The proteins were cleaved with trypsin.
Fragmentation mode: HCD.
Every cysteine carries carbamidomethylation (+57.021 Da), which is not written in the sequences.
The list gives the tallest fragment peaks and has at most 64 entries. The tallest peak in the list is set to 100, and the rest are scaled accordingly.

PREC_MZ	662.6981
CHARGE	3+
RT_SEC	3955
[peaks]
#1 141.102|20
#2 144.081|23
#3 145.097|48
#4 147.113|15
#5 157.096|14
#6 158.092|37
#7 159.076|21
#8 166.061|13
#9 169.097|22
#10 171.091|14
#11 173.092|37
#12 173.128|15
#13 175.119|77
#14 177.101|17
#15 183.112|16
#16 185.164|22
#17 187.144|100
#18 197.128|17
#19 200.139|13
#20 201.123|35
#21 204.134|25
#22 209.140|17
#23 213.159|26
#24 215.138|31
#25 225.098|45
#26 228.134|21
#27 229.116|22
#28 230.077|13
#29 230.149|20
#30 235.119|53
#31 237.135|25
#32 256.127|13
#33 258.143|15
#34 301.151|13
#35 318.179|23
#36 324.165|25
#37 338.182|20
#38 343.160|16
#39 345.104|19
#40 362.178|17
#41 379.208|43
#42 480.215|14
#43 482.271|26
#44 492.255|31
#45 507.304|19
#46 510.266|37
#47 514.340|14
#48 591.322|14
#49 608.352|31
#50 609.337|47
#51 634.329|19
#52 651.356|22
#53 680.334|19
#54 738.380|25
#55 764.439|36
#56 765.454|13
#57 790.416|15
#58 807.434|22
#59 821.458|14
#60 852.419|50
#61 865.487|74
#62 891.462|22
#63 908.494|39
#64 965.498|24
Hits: not identified
Observed mass: 1985.072 Da